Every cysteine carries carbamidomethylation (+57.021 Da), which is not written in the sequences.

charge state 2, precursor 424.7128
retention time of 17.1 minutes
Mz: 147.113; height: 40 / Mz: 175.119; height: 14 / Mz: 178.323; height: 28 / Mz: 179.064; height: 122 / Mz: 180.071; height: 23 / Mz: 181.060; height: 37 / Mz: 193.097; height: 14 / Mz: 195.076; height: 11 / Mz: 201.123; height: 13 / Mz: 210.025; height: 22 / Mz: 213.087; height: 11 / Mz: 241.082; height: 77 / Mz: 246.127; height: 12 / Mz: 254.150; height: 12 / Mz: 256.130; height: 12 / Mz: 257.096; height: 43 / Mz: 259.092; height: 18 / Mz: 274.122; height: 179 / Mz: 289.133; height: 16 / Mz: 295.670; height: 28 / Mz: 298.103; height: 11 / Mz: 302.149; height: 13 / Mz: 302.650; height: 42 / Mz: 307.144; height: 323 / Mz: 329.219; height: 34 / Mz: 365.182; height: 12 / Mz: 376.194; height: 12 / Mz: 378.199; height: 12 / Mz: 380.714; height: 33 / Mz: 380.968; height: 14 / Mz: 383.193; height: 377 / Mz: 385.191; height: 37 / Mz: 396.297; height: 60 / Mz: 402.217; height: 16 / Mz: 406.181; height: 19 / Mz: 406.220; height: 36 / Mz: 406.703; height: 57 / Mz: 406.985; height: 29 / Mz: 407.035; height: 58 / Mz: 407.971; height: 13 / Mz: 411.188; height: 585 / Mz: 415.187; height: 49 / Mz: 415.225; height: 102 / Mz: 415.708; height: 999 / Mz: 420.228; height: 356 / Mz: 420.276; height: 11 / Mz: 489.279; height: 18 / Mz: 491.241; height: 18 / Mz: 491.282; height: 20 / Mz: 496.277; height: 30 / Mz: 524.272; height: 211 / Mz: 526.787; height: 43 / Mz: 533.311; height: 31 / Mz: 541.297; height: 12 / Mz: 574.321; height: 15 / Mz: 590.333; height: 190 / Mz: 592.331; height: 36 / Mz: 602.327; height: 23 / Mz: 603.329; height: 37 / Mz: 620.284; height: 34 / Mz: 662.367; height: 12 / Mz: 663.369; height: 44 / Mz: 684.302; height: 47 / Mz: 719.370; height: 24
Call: EEGLLCK, probability 0.99
Intensity explained: 65%
Bond coverage: 6 of 6
Source protein: Ornithine aminotransferase 2 (rocD2, P60297)
Position in protein: 358-364
Residues whose order the peaks leave open: none
Assignments:
parent-H2O 2+: 415.71
b4-H2O: 411.19
y3: 420.23
y2: 307.14
b5-H2O: 524.27
y5: 590.33
LC internal: 274.12
b2-H2O: 241.08
b6-H2O: 684.30
y1: 147.11
y4: 533.31
y5 2+: 295.67
y6: 719.37
b2: 259.09
y3-H2O: 402.22
y2-H2O: 289.13
LC-CO internal: 246.13
b3-H2O: 298.10

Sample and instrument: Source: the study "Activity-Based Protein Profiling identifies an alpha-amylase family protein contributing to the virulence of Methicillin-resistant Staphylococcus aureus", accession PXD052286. Sample organism: Staphylococcus aureus. Activity-based protein profiling was used to find active retaining glycosidases in methicillin-resistant Staphylococcus aureus as possible drug targets. Live USA300 JE2 cells were labelled with a cocktail of three biotinylated glycosidase probes or with DMSO vehicle, in three biological replicates, and the probe-bound proteins were enriched on streptavidin and identified by LC-MS/MS. Candidate enzymes were then tested by CRISPRi silencing for growth, biofilm formation and virulence. Conditions of this sample: strain: USA300 JE2; material: cells; medium: tryptic soy agar with 100 mM MgCl2; time: 24 h growth; extract: streptavidin enrichment of probe-labelled proteins. Digest: trypsin. Instrument used: LTQ Orbitrap. Fragmentation used: CID.